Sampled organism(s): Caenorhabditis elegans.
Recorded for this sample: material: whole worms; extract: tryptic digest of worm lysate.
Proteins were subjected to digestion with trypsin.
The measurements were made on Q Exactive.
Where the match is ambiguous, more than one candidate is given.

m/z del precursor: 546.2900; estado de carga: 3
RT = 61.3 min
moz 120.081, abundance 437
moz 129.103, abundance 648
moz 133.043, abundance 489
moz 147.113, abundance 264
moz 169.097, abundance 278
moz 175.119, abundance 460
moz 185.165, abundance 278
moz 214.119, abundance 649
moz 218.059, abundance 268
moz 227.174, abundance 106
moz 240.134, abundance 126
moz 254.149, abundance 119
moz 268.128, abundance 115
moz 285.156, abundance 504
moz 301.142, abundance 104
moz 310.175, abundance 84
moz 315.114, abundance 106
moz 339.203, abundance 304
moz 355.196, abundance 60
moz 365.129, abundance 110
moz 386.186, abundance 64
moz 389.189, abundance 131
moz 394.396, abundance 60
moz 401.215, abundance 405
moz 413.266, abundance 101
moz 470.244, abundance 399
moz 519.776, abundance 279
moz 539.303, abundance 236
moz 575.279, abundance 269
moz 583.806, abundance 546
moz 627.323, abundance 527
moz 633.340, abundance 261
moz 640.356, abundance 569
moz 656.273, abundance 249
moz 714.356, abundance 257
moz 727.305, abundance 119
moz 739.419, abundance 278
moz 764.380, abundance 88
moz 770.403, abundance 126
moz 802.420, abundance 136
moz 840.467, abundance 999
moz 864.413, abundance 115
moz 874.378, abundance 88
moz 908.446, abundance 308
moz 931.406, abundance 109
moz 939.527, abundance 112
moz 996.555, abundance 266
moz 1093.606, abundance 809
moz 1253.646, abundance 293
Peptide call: VNAVC[Carbamidomethyl]PGVTVTNLHR (prob. 99%)
Modified residues: carbamidomethylation on C5 | Chemical formula: C69H117N23O21S | Precursor mass error: -2.0 ppm | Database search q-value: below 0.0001 | Residues the ladder does not order: V1-N2, N12-H14
Peaks accounted for:
moz 120.081, abundance 437, annotation ?
moz 129.103, abundance 648, annotation ?
moz 133.043, abundance 489, annotation immonium C(cam)
moz 147.113, abundance 264, annotation ?
moz 169.097, abundance 278, annotation ?
moz 175.119, abundance 460, annotation y1
moz 185.165, abundance 278, annotation ?
moz 214.119, abundance 649, annotation b2
moz 218.059, abundance 268, annotation ?
moz 227.174, abundance 106, annotation ?
moz 240.134, abundance 126, annotation ?
moz 254.149, abundance 119, annotation internal-PGV
moz 268.128, abundance 115, annotation b3-NH3
moz 285.156, abundance 504, annotation b3
moz 301.142, abundance 104, annotation ?
moz 310.175, abundance 84, annotation ?
moz 315.114, abundance 106, annotation internal-C[Carbamidomethyl]PG
moz 339.203, abundance 304, annotation ?
moz 355.196, abundance 60, annotation internal-PGVT
moz 365.129, abundance 110, annotation ?
moz 386.186, abundance 64, annotation ?
moz 389.189, abundance 131, annotation ?
moz 394.396, abundance 60, annotation ?
moz 401.215, abundance 405, annotation ?
moz 413.266, abundance 101, annotation ?
moz 470.244, abundance 399, annotation ?
moz 519.776, abundance 279, annotation ?
moz 539.303, abundance 236, annotation y4
moz 575.279, abundance 269, annotation ?
moz 583.806, abundance 546, annotation ?
moz 627.323, abundance 527, annotation y11 2+
moz 633.340, abundance 261, annotation ?
moz 640.356, abundance 569, annotation y5
moz 656.273, abundance 249, annotation ?
moz 714.356, abundance 257, annotation ?
moz 727.305, abundance 119, annotation ?
moz 739.419, abundance 278, annotation y6
moz 764.380, abundance 88, annotation ?
moz 770.403, abundance 126, annotation ?
moz 802.420, abundance 136, annotation ?
moz 840.467, abundance 999, annotation y7
moz 864.413, abundance 115, annotation ?
moz 874.378, abundance 88, annotation ?
moz 908.446, abundance 308, annotation ?
moz 931.406, abundance 109, annotation ?
moz 939.527, abundance 112, annotation y8
moz 996.555, abundance 266, annotation y9
moz 1093.606, abundance 809, annotation y10
moz 1253.646, abundance 293, annotation y11